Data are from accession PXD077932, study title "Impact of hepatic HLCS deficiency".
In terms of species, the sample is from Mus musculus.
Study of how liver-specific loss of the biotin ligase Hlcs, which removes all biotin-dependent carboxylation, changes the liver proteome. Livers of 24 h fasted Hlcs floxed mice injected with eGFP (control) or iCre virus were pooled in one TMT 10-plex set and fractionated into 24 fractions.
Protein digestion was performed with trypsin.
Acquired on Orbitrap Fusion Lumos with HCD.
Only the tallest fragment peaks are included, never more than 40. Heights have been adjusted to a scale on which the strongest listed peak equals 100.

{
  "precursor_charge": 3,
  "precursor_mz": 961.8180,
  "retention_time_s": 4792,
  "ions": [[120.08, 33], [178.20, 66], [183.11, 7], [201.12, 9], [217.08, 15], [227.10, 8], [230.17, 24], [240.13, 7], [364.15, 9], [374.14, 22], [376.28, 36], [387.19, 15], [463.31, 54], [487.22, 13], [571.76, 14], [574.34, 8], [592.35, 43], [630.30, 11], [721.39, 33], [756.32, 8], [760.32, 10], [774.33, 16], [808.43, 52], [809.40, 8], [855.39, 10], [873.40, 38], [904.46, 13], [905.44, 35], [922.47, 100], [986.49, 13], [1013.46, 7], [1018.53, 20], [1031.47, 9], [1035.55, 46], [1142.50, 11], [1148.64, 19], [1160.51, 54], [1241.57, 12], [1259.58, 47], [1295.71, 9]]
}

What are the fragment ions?
376.28 (y_1) | 463.31 (y_2) | 592.35 (y_3) | 721.39 (y_4) | 808.43 (y_5) | 922.47 (y_6) | 1035.55 (y_7) | 1148.64 (y_8) | 1295.71 (y_9) | 201.12 (b_2) | 387.19 (b_4) | 760.32 (b_7) | 873.40 (b_8) | 1031.47 (b_10) | 1160.51 (b_11) | 1259.58 (b_12) | 574.34 (y_3-H2O) | 904.46 (y_6-H2O) | 905.44 (y_6-NH3) | 1018.53 (y_7-NH3) | 183.11 (b_2-H2O) | 240.13 (b_3-H2O) | 809.40 (b_8-CH4SO) | 855.39 (b_8-H2O) | 1013.46 (b_10-H2O) | 1142.50 (b_11-H2O) | 1241.57 (b_12-H2O) | 217.08 (internal-SE) | 227.10 (internal-EP) | 364.15 (internal-SEF) | 374.14 (internal-PEM[Oxidation]) | 487.22 (internal-PEM[Oxidation]I) | 120.08 (immonium F) | 230.17 (cleaved tag)

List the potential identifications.
1. VTGEPEM[Oxidation]IGTEVISEFLINSEESK[TMT6plex] [0.95]

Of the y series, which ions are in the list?
y1, y2, y3, y4, y5, y6, y7, y8 and y9.

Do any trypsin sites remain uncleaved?
None.

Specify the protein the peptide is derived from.
Trafficking protein particle complex 8 (Trappc8, A0A286YCX6), residues 797 to 820.

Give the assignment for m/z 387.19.
The ion b_4 gives the peak at m/z 387.19; it corresponds to the first 4 residues (VTGE), charge 1+.